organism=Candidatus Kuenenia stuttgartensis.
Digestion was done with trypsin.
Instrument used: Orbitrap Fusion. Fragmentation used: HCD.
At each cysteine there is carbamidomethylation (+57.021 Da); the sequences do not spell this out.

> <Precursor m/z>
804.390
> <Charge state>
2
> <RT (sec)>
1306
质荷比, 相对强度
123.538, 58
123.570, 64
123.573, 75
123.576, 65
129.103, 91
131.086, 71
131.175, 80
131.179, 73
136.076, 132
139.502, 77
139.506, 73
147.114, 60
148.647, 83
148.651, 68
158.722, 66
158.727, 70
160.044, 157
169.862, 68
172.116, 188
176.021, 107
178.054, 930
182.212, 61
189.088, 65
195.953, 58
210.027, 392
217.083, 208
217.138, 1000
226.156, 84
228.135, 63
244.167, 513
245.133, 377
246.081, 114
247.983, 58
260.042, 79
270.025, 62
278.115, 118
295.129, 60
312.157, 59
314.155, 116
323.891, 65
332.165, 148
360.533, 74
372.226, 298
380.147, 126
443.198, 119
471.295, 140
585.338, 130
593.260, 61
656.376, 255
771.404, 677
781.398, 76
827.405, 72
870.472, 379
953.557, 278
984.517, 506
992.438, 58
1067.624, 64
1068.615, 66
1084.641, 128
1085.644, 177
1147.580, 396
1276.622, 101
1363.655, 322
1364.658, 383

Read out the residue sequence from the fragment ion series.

Converting the precursor at m/z 804.390 (2+) to neutral mass gives 1606.765 Da.

We read the y series from the C-terminus, starting from water plus a proton (19.018):
y1 147.114: +128.096 = K
y2 244.167: +97.053 = P
y? 372.226: +128.059 = a gap, perhaps Q, or A + G
y? 471.295: +99.069 = V
y? 585.338: +114.043 = N
y? 656.376: +71.038 = A
y? 771.404: +115.028 = D
y? 870.472: +99.068 = V
y? 984.517: +114.045 = N
y? 1147.580: +163.063 = Y
y? 1276.622: +129.042 = E
y? 1363.655: +87.033 = S
How far from the last y ion to MH+? 244.12 = a gap, perhaps F + P, or L/I + M

Start at 1.007 (a proton) and follow the b series from the N-terminus:
b2 245.133: +244.126 = a gap, perhaps F + P, or L/I + M
b3 332.165: +87.032 = S

Partial sequence: [gap 244.126]SEYNVDANV[gap 128.059]PK.

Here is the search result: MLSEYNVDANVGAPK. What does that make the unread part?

The gap of 244.126 is ML, calculated 244.125.
The gap of 128.059 is GA, calculated 128.059.
Whole peptide: calculated 1606.766 Da, measured 1606.765.

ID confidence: near certain
Interpreted peaks:
y1	147.114
y2	244.167
y4	372.226
y5	471.295
y6	585.338
y7	656.376
y8	771.404
y9	870.472
y10	984.517
y11	1147.580
y12	1276.622
y13	1363.655
b2	245.133
b3	332.165
y1-H2O	129.103
y2-H2O	226.156
b3-H2O	314.155
b4-H2O	443.198
a2	217.138
int(SE-CO)	189.088
int(SE)	217.083
int(VGA)	228.135
int(YN)	278.115
int(SEY)	380.147
imm Y	136.076
y13+i	1364.658